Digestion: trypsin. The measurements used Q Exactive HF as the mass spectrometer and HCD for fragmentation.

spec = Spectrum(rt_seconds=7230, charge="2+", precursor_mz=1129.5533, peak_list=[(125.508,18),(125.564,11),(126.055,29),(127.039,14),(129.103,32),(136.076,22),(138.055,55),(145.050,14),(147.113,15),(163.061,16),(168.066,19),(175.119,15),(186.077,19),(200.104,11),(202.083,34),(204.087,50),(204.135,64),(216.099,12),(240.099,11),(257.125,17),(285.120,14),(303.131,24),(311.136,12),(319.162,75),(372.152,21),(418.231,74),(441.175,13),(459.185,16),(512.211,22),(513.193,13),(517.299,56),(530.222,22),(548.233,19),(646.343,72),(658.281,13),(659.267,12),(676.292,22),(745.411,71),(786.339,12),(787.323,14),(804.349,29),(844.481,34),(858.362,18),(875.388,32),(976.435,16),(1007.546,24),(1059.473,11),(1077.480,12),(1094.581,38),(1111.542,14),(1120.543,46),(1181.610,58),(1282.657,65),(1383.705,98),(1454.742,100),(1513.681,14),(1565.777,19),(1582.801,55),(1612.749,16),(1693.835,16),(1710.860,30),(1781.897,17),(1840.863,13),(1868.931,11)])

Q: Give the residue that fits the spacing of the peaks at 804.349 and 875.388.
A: The residue mass of alanine (A) is 71.037, which matches the gap of 71.039.

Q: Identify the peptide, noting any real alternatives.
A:
1. SNTSSAQQATTSSYVVEVVDGK (0.99)

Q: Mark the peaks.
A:
- y14, 1454.742
- y13, 1383.705
- y3, 319.162
- y4, 418.231
- y6, 646.343
- y7, 745.411
- y12, 1282.657
- y2, 204.135
- y11, 1181.610
- y5, 517.299
- y15, 1582.801
- precursor-H2O^2+, 1120.543
- y10, 1094.581
- y8, 844.481
- b2, 202.083
- b9, 875.388
- y1-H2O, 129.103
- y16, 1710.860
- b8, 804.349
- b3, 303.131
- y9, 1007.546
- immonium Y, 136.076
- b7, 676.292
- b6-H2O, 530.222
- b4-H2O, 372.152
- b6, 548.233
- y15-NH3, 1565.777
- b9-NH3, 858.362
- y17, 1781.897
- internal-QQ, 257.125
- b10, 976.435
- y16-NH3, 1693.835
- b16, 1612.749
- b5-H2O, 459.185
- y1, 147.113
- b3-H2O, 285.120
- b15, 1513.681
- b8-NH3, 787.323
- b18, 1840.863
- b7-H2O, 658.281
- b7-NH3, 659.267
- b8-H2O, 786.339
- b11, 1077.480
- internal-NT, 216.099
- b11-H2O, 1059.473
- y18, 1868.931
- internal-AQ, 200.104

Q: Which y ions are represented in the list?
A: y1, y2, y3, y4, y5, y6, y7, y8, y9, y10, y11, y12, y13, y14, y15, y16, y17 and y18.

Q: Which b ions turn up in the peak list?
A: b2, b3, b6, b7, b8, b9, b10, b11, b15, b16 and b18.

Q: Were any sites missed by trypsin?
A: No.